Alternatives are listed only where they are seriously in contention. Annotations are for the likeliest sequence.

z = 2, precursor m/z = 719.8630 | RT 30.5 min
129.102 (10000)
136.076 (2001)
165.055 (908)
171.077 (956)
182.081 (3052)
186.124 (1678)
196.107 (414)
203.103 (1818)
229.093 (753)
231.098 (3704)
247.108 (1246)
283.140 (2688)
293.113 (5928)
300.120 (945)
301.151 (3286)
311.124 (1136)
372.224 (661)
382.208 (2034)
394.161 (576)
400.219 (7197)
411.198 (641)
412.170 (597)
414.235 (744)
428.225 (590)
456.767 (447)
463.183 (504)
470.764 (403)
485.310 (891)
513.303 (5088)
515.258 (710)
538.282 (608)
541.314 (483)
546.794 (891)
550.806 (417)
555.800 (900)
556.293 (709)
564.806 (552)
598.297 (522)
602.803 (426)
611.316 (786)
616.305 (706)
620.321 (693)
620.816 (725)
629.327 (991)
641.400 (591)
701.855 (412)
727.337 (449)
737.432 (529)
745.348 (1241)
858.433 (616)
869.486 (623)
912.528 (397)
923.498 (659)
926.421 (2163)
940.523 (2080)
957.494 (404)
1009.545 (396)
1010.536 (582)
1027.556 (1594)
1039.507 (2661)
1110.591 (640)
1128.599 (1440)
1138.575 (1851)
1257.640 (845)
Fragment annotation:
- y1 +Y, 182.081
- y2 +E, 311.124
- y3 +T, 412.170
- y8, 926.421
- y9 +I, 1039.507
- y10 +V, 1138.575
- b3 +DGK, 301.151
- b4 +V, 400.219
- b5 +I, 513.303
- b6 +K, 641.400
- b8 +NN, 869.486
- b9 +A, 940.523
- b9(2+), 470.764
- b10 +S, 1027.556
- b11 +T, 1128.599
- b11(2+), 564.806
- b12 +E, 1257.640
- b12(2+), 629.327
- y2-18, 293.113
- y3-18, 394.161
- b3-18, 283.140
- b4-18, 382.208
- b7-18, 737.432
- b9-17, 923.498
- b10-18, 1009.545
- b10-17, 1010.536
- b11-18, 1110.591
- b11-18(2+), 555.800
- b11-17(2+), 556.293
- b12-18(2+), 620.321
- b12-17(2+), 620.816
- a4, 372.224
- a5, 485.310
- a9, 912.528
- internal GK, 186.124
- internal TE-28, 203.103
- internal NN, 229.093
- internal TE, 231.098
- internal KNNA, 428.225
- immonium Y, 136.076
Candidate: DGKVIKNNASTEY (0.99)
Mods: none
Molecular formula: C61H99N17O23
Monoisotopic mass: 1437.7100 Da
Intensity explained: 72%
Source protein: 60S ribosomal protein L3 (LOC113506956, A0A7E5WYP5)
Protein positions: 295-307
Protein's organism: Trichoplusia ni
Precursor neutral mass: 1437.711 Da

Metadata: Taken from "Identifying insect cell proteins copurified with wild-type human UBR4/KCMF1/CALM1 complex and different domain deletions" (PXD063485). Taxon: Trichoplusia ni. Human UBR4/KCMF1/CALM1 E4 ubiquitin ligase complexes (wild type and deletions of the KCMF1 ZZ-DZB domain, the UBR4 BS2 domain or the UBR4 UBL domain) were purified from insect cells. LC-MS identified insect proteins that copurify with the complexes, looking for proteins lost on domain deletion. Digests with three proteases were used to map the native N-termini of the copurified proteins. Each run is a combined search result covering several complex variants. Recorded for this sample: strain: High Five cells; material: purified recombinant human UBR4/KCMF1/CALM1 complex with copurified insect proteins; extract: HisTrap affinity and size-exclusion purification. Cleaved with Asp-N. Mass spectrometer: Orbitrap Exploris 480. Fragmentation method: HCD.